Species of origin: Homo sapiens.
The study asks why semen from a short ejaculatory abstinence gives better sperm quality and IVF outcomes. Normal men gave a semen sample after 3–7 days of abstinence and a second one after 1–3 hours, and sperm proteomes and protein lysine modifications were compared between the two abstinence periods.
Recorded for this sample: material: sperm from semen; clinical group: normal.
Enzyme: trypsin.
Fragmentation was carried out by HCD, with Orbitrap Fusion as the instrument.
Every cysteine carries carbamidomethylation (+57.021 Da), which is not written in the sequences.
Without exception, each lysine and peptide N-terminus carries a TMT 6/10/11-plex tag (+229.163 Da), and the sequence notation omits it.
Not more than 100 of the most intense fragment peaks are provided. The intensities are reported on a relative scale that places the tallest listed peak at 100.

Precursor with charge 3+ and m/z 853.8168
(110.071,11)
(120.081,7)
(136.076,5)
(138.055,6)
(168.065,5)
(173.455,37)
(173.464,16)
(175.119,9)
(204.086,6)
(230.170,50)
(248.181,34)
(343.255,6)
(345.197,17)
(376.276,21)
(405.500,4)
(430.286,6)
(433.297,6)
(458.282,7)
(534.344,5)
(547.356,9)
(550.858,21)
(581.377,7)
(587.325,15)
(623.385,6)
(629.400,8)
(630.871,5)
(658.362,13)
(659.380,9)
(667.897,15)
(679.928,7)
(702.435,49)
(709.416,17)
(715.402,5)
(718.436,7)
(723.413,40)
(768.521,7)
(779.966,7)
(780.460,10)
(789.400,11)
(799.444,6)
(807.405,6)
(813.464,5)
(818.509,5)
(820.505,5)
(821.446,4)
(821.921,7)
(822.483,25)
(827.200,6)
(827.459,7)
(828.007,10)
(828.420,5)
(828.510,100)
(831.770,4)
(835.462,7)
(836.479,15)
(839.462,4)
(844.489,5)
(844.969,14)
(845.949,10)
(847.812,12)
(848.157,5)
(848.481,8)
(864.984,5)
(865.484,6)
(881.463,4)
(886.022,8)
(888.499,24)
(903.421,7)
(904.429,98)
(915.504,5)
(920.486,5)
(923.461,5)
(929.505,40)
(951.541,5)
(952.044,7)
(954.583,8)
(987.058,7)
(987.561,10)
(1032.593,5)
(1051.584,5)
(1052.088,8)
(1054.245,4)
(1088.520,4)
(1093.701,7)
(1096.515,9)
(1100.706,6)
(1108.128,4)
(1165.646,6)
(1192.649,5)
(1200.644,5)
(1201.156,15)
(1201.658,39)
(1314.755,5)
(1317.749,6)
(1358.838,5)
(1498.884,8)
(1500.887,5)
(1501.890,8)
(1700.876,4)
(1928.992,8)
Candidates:
- DIEAMDPSILKGEPATGK (0.99)
Modified residues: only the fixed ones; Bonds covered: 15 of 17; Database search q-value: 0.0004; Precursor neutral mass: 2558.429 Da
Fragment annotation:
* 230.170 = intact tag
* 345.197 = b1
* 376.276 = y1
* 430.286 = a2
* 433.297 = y2
* 458.282 = b2
* 534.344 = y3
* 587.325 = b3
* 623.385 = y8 2+
* 658.362 = b4
* 679.928 = y9 2+
* 702.435 = y5
* 768.521 = int. PSILK
* 789.400 = b5
* 813.464 = y6-H2O
* 828.510 = y12 2+
* 836.479 = b11 2+
* 847.812 = parent-H2O 3+
* 864.984 = b12 2+
* 865.484 = b12 2+ isotope
* 886.022 = y13 2+
* 888.499 = y7
* 904.429 = b6
* 929.505 = b13 2+
* 951.541 = y14 2+
* 952.044 = y14 2+ isotope
* 987.058 = y15 2+
* 987.561 = y15 2+ isotope
* 1051.584 = y16 2+
* 1052.088 = y16 2+ isotope
* 1088.520 = b8
* 1108.128 = y17 2+
* 1358.838 = y9